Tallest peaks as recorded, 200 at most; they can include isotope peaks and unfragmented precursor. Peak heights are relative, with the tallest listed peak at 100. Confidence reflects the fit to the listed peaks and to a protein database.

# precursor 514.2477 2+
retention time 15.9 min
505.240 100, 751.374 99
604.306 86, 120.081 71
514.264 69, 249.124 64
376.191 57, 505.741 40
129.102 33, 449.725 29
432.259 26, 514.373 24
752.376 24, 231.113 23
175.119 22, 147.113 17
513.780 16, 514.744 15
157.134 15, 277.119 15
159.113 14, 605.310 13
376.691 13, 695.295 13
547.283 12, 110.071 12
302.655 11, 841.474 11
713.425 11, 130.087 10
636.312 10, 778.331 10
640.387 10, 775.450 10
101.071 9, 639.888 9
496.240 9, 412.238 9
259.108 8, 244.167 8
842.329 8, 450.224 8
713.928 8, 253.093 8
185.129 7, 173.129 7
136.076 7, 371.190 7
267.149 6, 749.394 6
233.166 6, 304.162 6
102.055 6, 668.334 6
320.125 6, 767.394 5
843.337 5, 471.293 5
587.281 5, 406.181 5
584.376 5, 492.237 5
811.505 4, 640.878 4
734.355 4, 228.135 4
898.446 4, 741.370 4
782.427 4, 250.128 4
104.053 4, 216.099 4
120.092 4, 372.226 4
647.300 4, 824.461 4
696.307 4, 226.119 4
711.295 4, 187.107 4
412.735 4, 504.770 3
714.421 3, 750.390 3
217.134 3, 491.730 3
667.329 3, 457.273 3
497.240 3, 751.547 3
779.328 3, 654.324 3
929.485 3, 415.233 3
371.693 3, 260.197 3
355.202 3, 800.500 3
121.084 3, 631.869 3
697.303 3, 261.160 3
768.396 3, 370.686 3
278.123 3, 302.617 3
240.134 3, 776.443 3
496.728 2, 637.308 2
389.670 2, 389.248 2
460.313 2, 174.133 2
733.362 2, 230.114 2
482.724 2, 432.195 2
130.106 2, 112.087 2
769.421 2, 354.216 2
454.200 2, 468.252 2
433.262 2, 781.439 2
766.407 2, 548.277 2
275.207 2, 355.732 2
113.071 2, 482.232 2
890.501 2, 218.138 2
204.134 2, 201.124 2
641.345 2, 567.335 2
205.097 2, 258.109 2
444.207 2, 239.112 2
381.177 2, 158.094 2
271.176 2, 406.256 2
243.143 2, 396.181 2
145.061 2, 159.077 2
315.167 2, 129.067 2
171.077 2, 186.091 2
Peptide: EFFGDKER
Estimated confidence: confident
Elemental formula: C46H66N12O15 | Theoretical neutral mass: 1026.4771 Da | Matched intensity: 53% | Cleavages seen: 7 of 7 | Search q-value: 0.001 | Protein: Glutamine--scyllo-inositol transaminase (Celly_3038, F0RDB3) | Protein positions: 5-12 | Taxon: Cellulophaga lytica | Order not shown by the fragments: none
Peak identities:
175.12 → y1
304.16 → y2
432.26 → y3
547.28 → y4
604.31 → y5
302.66 → y5++
751.37 → y6
376.19 → y6++
898.45 → y7
449.73 → y7++
277.12 → b2
158.09 → y1-NH3
415.23 → y3-NH3
587.28 → y5-NH3
733.36 → y6-H2O
734.36 → y6-NH3
259.11 → b2-H2O
406.18 → b3-H2O
102.06 → a1
249.12 → a2
505.24 → precursor-H2O++
205.10 → internal-FG
320.13 → internal-FGD
112.09 → imm(R-NH3)
120.08 → imm(F)
121.08 → imm(F) isotope
250.13 → a2 isotope
278.12 → b2 isotope
376.69 → y6++ isotope
433.26 → y3 isotope
450.22 → y7++ isotope
505.74 → precursor-H2O++ isotope
605.31 → y5 isotope
752.38 → y6 isotope

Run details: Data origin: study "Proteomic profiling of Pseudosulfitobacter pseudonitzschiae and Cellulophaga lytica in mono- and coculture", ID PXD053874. Organisms in this study: Cellulophaga lytica and Pseudosulfitobacter pseudonitzschiae. Proteolysis: trypsin. Data were collected with HCD fragmentation on Orbitrap Exploris 480.